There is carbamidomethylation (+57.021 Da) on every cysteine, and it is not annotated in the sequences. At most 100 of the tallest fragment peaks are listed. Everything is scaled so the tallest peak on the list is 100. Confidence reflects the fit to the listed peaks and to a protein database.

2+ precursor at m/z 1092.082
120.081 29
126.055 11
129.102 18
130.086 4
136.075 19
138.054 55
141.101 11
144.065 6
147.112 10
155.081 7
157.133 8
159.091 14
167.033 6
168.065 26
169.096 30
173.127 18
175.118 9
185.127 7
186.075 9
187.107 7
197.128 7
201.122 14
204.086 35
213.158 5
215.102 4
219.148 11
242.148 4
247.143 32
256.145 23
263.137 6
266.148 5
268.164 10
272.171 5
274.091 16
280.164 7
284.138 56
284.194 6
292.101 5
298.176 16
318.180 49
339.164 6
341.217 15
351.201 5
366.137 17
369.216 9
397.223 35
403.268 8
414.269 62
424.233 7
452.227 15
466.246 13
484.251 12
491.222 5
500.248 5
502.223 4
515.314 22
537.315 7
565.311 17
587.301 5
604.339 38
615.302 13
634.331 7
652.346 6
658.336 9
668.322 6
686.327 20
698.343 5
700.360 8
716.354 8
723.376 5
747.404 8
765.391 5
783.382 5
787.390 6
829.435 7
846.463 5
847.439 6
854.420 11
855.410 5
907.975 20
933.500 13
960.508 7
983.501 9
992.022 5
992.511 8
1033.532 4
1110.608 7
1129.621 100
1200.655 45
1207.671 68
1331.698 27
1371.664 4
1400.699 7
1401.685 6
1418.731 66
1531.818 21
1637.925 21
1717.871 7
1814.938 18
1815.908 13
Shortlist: {"SLPAPWLSMAPVSW(diox)ITPGLK": 0.90}
Modifications: dioxidation on W14
Calculated monoisotopic mass: 2182.1496 Da
Bond coverage: 14 of 19
From protein: Alpha-1B-glycoprotein (A1BG, P04217)
Protein positions: 115-134
Neutral mass: 2182.149 Da
Residues the ladder does not order: S1-L2, P11-V12, W14-I15, P17-L19
Assignments: 129.102 (y1-H2O), 130.086 (y1-NH3), 147.112 (y1), 159.091 (immonium W), 173.127 (a2), 201.122 (b2), 266.148 (internal-PAP), 268.164 (internal-APV), 280.164 (b3-H2O), 298.176 (b3), 341.217 (a4), 351.201 (b4-H2O), 369.216 (b4), 397.223 (internal-PWL), 414.269 (y4), 452.227 (internal-PAPW), 484.251 (internal-PWLS), 515.314 (y5), 565.311 (y10^2+), 634.331 (b6-H2O), 652.346 (b6), 686.327 (internal-PWLSMA), 716.354 (internal-PVSW(diox)IT), 829.435 (y7-NH3), 846.463 (y7), 907.975 (y16^2+), 933.500 (y8), 983.501 (b9), 992.022 (y18^2+), 1129.621 (y10), 1200.655 (y11), 1331.698 (y12), 1400.699 (y13-H2O), 1401.685 (y13-NH3), 1418.731 (y13), 1531.818 (y14), 1717.871 (y15), 1814.938 (y16)

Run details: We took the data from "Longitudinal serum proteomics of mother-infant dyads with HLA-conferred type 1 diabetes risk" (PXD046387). Organism(s): Homo sapiens. Serum diluted in 8 M urea, reduced (DTT), alkylated (IAA), trypsin digested, SepPak desalted; 500 ng on EASY-nLC 1200 with 40 cm C18 column, Q Exactive HF, data-dependent top-15 HCD. Experimental condition: material: serum; clinical group: HLA-conferred type 1 diabetes risk; time: time of delivery. Peptides were produced with trypsin as the protease. The instrument was Q Exactive HF, and the fragmentation method was HCD.